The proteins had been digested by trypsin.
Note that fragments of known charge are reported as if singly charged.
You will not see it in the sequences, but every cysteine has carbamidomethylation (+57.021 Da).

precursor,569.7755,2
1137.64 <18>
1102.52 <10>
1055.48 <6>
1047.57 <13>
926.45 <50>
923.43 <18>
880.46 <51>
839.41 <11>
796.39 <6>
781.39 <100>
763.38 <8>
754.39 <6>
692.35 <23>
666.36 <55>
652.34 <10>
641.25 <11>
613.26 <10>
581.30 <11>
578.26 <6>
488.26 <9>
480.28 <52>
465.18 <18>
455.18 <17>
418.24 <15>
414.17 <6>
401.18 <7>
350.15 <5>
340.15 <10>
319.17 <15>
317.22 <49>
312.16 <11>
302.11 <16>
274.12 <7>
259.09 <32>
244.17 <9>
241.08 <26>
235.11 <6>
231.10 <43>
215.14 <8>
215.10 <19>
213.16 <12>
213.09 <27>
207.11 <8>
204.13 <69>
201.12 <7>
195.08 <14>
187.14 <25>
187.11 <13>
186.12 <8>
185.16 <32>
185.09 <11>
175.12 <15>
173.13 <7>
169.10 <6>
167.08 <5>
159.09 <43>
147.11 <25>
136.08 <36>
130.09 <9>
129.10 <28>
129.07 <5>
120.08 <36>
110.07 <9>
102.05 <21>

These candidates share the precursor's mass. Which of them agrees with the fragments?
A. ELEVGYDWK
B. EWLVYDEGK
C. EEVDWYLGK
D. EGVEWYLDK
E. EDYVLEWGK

Choose C, EEVDWYLGK. Matching b and y ions: 1 for A, 2 for B, 8 for C, 1 for D and 2 for E.

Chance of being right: 99%
Peak labels: 102.05 -> a1; 129.10 -> y1-H2O; 130.09 -> y1-NH3; 136.08 -> imm Y; 147.11 -> y1; 159.09 -> imm W; 186.12 -> y2-H2O; 187.11 -> y2-NH3; 204.13 -> y2; 215.10 -> int. VD; 231.10 -> a2; 241.08 -> b2-H2O; 259.09 -> b2; 274.12 -> int. DW-CO; 302.11 -> int. DW; 317.22 -> y3; 340.15 -> b3-H2O; 350.15 -> int. WY; 401.18 -> int. VDW; 455.18 -> b4-H2O; 465.18 -> int. DWY; 480.28 -> y4; 578.26 -> int. DWYL; 666.36 -> y5; 763.38 -> y6-H2O; 781.39 -> y6; 880.46 -> y7